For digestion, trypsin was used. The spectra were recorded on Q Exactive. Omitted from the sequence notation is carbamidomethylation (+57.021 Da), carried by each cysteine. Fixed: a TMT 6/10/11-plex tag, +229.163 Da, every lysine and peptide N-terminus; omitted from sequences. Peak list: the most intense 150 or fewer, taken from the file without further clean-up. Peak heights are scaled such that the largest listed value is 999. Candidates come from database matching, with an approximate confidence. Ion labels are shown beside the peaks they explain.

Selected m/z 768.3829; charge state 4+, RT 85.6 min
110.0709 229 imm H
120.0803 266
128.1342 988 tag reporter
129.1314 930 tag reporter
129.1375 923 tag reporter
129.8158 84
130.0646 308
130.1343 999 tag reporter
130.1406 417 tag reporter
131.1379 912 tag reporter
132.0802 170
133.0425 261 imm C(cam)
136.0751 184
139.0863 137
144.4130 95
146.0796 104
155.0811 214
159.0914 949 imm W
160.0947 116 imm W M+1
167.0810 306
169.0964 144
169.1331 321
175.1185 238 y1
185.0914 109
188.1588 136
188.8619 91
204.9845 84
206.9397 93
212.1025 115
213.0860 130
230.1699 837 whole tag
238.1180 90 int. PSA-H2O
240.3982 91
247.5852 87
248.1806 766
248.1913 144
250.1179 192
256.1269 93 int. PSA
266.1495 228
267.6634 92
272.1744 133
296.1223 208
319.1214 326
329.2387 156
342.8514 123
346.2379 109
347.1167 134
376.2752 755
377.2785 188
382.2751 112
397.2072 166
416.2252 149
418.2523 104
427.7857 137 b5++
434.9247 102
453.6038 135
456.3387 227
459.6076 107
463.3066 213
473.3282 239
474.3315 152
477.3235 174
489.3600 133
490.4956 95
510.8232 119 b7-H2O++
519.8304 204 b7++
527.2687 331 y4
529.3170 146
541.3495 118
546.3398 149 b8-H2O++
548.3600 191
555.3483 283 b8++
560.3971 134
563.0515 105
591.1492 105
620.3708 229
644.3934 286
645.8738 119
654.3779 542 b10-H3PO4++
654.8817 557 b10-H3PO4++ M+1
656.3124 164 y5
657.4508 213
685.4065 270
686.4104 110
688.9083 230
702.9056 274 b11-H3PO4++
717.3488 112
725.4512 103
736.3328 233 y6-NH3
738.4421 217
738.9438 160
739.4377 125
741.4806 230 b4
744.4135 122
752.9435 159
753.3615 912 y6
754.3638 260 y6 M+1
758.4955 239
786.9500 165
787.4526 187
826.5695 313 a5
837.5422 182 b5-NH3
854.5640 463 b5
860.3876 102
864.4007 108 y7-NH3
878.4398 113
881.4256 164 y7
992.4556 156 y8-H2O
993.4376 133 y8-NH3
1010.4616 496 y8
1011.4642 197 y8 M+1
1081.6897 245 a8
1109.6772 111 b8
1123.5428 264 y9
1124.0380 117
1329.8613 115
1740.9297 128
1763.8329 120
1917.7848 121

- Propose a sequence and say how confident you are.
  RLELLPSAES[Phospho]PVCWLEQPESHQR
P(correct): 95%